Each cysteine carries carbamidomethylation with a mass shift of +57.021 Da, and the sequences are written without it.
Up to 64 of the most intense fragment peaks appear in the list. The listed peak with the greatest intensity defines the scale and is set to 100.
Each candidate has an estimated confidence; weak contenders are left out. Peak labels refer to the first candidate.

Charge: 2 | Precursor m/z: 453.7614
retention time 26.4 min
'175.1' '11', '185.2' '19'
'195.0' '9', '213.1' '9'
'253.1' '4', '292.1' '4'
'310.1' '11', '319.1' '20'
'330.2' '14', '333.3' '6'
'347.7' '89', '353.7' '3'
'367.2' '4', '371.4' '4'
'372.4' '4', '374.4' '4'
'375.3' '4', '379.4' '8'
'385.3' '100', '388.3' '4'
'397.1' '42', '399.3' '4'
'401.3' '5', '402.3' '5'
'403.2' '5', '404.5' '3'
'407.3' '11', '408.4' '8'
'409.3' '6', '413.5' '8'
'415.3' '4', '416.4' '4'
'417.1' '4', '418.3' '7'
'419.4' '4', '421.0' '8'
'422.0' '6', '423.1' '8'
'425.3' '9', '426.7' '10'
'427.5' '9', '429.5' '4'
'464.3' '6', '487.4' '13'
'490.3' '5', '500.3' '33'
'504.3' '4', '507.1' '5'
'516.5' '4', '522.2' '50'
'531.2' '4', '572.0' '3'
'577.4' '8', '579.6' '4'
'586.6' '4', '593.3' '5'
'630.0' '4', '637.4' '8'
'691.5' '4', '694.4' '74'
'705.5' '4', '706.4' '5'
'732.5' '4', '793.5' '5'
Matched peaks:
- y1, 175.1
- y3, 385.3
- y4, 500.3
- y5, 637.4
- y5++, 319.1
- y6, 694.4
- y6++, 347.7
- y7, 793.5
- y7++, 397.1
- b2, 213.1
- b4, 407.3
- b5, 522.2
- b7, 732.5
- y3-H2O, 367.2
- b5-H2O, 504.3
- a2, 185.2
- b2-H2O or b4-H2O++, 195.0
- b6++ or y5-H2O++, 310.1
Plausible peptides:
1. LVGHDPLR: 0.99
Modified residues: none; Molecular formula: C40H67N13O11; Taxon: Mus musculus; Neutral mass: 905.508 Da; Residues the ladder does not order: P6-L7

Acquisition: Species in the dataset: Mus musculus and Rattus norvegicus. Conditions of this sample: material: brain membrane fraction; treatment: affinity purification with anti-NRX1-3; method: Orbitrap Elite, CID top10. Proteins were cut into peptides with trypsin. Fragments were measured at unit resolution, so match them within 0.5 m/z.